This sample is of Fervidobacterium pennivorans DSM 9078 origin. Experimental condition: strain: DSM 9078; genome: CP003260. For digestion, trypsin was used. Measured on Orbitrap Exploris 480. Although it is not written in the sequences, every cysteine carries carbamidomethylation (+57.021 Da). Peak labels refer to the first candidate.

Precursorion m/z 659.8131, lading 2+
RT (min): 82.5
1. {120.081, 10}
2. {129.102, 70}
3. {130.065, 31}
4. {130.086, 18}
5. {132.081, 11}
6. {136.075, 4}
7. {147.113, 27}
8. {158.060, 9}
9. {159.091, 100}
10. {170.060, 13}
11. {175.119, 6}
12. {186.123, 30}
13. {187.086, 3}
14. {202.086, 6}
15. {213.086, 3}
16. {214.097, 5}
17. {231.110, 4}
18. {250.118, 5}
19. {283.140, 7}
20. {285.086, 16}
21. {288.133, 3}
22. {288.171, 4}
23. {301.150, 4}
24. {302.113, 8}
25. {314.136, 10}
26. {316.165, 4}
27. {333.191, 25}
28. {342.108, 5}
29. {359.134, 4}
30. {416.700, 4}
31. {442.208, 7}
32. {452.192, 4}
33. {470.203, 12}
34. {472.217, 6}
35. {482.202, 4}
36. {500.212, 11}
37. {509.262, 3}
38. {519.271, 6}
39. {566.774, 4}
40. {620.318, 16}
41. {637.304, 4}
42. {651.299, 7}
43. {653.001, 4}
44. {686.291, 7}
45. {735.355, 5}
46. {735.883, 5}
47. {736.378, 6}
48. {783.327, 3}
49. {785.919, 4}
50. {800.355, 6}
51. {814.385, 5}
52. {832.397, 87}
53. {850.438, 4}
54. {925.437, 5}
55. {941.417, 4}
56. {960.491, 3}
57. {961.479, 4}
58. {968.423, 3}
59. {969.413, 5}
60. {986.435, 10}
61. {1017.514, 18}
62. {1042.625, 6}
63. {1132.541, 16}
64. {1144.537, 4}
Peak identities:
| m/z | ion |
|---|---|
| 147.113 | y1+ +K |
| 333.191 | y2+ +W |
| 519.271 | y3+ +W |
| 620.318 | y4+ +T |
| 832.397 | y6+ +PD |
| 416.700 | y6++ |
| 960.491 | y7+ +K |
| 1017.514 | y8+ +G |
| 509.262 | y8++ |
| 1132.541 | y9+ +D |
| 566.774 | y9++ |
| 302.113 | b2+ +WD |
| 359.134 | b3+ +G |
| 800.355 | b7+ |
| 986.435 | b8+ +W |
| 129.102 | y1-H2O+ |
| 130.086 | y1-NH3+ |
| 316.165 | y2-NH3+ |
| 814.385 | y6-H2O+ |
| 470.203 | b4-NH3+ |
| 783.327 | b7-NH3+ |
| 968.423 | b8-H2O+ |
| 969.413 | b8-NH3+ |
| 651.299 | precursor-NH3++ |
| 186.123 | internal GK |
| 213.086 | internal PD |
| 288.133 | internal TW |
| 301.150 | internal DGK |
| 314.136 | internal PDT |
| 500.212 | internal PDTW |
| 686.291 | internal PDTWW |
| 159.091 | W immonium |
Candidate peptides:
#1 WDGKPDTWWK (confident, 99%)
Calculated monoisotopic mass: 1317.6142 Da | Error: -2.0 ppm | Matched intensity: 71% | Bond coverage: 8 of 9 | Precursor neutral mass: 1317.612 Da | Peptide ends: one end was not made by the enzyme